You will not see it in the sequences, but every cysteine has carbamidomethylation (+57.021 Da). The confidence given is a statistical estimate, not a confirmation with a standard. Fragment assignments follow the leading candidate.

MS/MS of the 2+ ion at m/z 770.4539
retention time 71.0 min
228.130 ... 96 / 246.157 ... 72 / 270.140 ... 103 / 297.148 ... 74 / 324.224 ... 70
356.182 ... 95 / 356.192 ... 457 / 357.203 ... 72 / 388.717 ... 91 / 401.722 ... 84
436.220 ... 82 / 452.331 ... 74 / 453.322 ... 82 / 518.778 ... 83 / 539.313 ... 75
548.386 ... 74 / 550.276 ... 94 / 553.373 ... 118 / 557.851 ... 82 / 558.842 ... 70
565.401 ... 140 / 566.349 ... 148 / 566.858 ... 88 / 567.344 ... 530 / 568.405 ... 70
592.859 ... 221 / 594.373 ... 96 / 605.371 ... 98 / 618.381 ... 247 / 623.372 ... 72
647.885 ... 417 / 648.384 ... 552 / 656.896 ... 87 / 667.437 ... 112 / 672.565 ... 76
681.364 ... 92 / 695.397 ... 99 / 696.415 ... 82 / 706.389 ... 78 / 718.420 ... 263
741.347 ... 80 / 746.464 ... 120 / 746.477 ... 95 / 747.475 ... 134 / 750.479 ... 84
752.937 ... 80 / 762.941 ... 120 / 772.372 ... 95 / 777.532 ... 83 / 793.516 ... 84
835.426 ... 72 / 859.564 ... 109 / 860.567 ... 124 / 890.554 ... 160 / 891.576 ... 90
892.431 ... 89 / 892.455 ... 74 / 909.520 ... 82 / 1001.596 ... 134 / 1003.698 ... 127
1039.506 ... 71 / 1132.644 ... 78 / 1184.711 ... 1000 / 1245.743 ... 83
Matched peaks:
y5+ 618.38
y6+ +K 746.48
y7+ +L 859.56
y10+ +PEV 1184.71
y10++ 592.86
y11++ +Q 656.90
b2+ +NI 228.13
b3+ +Q 356.19
b6+ +PEV 681.36
b10+ 1132.64
b11+ +L 1245.74
b11++ 623.37
y11-H2O++ 647.89
y11-NH3++ 648.38
b4-NH3+ 436.22
b9-H2O+ 1001.60
int PLL 324.22
int PEVLK 567.34
First choice: NIQPEVLKPLLLY [0.99]
Modifications: none
Monoisotopic mass: 1538.9072 Da
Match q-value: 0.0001
Cleavage: one end was not made by the enzyme
Stretches of unproven order: N1-I2, P4-V6, P9-L10, L12-Y13

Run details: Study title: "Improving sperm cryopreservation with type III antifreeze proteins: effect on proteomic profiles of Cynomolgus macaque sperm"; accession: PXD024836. Sample details: organism: Macaca fascicularis; material: sperm. Digest: trypsin. MS instrument: timsTOF Pro.